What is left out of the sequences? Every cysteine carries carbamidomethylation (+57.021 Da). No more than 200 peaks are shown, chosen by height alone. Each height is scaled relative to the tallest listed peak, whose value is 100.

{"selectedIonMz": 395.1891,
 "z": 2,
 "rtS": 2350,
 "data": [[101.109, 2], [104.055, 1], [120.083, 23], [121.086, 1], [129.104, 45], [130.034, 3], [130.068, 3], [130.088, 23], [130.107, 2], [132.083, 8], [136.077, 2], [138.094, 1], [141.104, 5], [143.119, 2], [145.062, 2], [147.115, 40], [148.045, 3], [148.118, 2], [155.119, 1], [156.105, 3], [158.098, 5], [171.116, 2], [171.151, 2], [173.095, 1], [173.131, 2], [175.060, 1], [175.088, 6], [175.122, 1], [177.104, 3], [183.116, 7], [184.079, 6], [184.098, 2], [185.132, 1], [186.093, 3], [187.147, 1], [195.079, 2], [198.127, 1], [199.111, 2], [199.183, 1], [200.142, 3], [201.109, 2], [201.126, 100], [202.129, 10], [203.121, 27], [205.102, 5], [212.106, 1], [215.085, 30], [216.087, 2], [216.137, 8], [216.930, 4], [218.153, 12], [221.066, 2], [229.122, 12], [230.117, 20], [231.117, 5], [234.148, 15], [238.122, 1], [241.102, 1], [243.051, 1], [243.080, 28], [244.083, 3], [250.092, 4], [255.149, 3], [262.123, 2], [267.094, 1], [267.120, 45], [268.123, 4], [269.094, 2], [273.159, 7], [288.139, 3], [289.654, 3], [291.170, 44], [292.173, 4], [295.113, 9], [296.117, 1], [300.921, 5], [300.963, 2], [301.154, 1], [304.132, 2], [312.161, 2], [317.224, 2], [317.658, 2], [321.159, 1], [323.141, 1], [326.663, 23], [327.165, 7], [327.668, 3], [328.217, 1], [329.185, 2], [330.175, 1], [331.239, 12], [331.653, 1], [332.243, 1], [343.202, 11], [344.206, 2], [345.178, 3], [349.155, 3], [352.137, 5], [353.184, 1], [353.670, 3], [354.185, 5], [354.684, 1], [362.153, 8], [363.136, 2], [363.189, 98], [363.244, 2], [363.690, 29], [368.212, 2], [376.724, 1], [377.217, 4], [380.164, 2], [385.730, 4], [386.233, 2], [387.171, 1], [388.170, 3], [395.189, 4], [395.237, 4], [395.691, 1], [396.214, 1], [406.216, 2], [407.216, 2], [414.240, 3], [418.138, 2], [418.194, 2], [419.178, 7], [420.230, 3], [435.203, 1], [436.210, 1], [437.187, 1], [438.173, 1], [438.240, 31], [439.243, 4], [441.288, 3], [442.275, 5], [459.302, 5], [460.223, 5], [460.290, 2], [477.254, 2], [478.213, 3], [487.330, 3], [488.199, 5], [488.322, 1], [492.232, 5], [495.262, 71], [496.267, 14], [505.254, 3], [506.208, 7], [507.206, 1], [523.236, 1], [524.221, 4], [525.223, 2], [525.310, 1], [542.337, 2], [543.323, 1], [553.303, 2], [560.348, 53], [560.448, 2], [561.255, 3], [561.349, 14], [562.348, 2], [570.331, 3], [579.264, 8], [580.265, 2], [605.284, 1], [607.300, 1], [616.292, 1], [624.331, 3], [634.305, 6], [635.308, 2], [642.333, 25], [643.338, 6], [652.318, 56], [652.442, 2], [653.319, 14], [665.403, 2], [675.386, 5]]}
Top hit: M[+15.9949]FGFGSK (confident, 99%)
Molecular formula: C36H52N8O10S; Precursor error: +13.8 ppm; Backbone bonds with an ion: 6 of 6; Neutral mass: 788.364 Da
Matched peaks: 101.109 is Imm-K; 104.055 is Imm-M; 120.083 is Imm-F; 121.086 is Imm-F M+1; 129.104 is y_1-H2O; 130.088 is y_1-NH3; 147.115 is y_1; 148.118 is y_1 M+1; 216.137 is y_2-H2O; 231.117 is b_2-CH4SO; 234.148 is y_2; 262.123 is int. GFG; 267.120 is a_2; 268.123 is a_2 M+1; 273.159 is y_3-H2O; 288.139 is b_3-CH4SO; 291.170 is y_3; 292.173 is y_3 M+1; 295.113 is b_2; 296.117 is b_2 M+1; 349.155 is int. GFGS; 352.137 is b_3; 363.189 is precursor-CH4SO(2+); 363.690 is precursor-CH4SO(2+) M+1; 395.189 is precursor(2+); 395.691 is precursor(2+) M+1; 420.230 is y_4-H2O; 438.240 is y_4; 439.243 is y_4 M+1; 477.254 is y_5-H2O; 492.232 is b_5-CH4SO; 495.262 is y_5; 496.267 is y_5 M+1; 579.264 is b_6-CH4SO; 580.265 is b_6-CH4SO M+1; 642.333 is y_6; 643.338 is y_6 M+1

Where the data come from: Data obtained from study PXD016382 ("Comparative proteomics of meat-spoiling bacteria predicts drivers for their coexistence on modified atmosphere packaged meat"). The proteins had been digested by trypsin. How were the spectra acquired? On Q Exactive HF-X, using HCD.